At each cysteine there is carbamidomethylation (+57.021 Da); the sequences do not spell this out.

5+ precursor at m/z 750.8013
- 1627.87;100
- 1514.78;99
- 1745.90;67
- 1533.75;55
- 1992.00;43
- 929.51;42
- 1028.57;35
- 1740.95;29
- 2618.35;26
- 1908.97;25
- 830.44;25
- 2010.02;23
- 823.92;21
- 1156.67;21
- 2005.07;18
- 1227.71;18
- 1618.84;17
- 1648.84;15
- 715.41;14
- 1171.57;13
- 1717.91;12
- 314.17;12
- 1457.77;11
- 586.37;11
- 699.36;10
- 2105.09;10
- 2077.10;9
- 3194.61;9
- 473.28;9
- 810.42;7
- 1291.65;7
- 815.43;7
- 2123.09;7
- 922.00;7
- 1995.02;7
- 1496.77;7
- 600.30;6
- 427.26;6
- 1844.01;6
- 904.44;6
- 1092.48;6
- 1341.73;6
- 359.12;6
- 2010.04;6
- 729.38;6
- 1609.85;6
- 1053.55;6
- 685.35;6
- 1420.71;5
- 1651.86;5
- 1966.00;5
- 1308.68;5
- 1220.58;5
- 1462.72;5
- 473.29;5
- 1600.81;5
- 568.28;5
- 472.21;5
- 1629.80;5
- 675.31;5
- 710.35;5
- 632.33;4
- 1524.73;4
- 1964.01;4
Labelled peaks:
473.28 → y4
586.37 → y5 +I
715.41 → y6 +E
830.44 → y7 +D
929.51 → y8 +V
1028.57 → y9 +V
1156.67 → y10 +K
1227.71 → y11 +A
1457.77 → y13 +DD
729.38 → y13++
1514.78 → y14 +G
1627.87 → y15 +I
1740.95 → y16 +I
2005.07 → y18 +YT
314.17 → b3 +AIE
427.26 → b4 +L
1291.65 → b12
710.35 → b13++ +Q
1533.75 → b14 +N
823.92 → b15++ +L
1745.90 → b16 +V
1908.97 → b17 +Y
2010.02 → b18 +T
2123.09 → b19 +I
1496.77 → y14-H2O
1609.85 → y15-H2O
1629.80 → b15-NH3
1992.00 → b18-H2O
2105.09 → b19-H2O
1053.55 → b19-NH3++
1717.91 → a16
359.12 → int GDDA
472.21 → int DEIN
Call: AIELKPDMANAHQNLVYTIIGDDAKVVDEINALR
Probability correct: 99%
PTMs: none
Chemical formula: C164H269N45O53S
Backbone bonds with an ion: 20 of 33
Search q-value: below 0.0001
Precursor neutral mass: 3748.970 Da
Order taken from the database: A1-E3, K5-H12, N31-R34

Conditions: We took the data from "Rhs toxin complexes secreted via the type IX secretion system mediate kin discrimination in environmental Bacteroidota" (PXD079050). Sample origin: Chryseobacterium nematophagum. Sample conditions: material: culture supernatant (secreted proteins); time: overnight culture; extract: TCA precipitation. Enzymatic digestion was performed using trypsin. The data come from timsTOF HT.